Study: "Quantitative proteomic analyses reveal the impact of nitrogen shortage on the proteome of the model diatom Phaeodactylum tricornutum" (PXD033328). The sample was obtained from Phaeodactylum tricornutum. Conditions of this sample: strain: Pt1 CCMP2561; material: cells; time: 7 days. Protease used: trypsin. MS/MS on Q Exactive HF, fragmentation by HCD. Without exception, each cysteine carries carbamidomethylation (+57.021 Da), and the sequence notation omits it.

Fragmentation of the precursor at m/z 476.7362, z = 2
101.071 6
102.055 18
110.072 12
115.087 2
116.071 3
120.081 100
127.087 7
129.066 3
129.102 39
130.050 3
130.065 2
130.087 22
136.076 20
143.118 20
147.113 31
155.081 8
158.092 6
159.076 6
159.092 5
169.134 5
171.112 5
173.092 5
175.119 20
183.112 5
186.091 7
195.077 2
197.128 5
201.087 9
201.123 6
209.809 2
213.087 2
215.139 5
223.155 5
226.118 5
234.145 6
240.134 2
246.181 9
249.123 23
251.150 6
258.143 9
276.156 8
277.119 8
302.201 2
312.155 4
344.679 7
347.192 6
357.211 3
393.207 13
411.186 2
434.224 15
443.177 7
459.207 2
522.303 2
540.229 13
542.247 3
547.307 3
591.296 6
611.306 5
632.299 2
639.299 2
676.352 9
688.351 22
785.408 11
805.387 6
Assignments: 102.055 immonium E, 120.081 immonium F, 129.102 y1-H2O, 130.087 y1-NH3, 147.113 y1, 249.123 a2, 258.143 y2-H2O, 276.156 y2, 277.119 b2, 347.192 y3, 434.224 y4, 459.207 internal EEIS, 547.307 y5, 676.352 y6, 805.387 y7
Leading candidate: FEEISAEK
ID confidence: 0.99
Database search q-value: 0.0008 | From protein: T-complex protein 1 subunit epsilon (PHATRDRAFT_21430, B7G2T8) | Protein positions: 341-348 | Residues the ladder does not order: none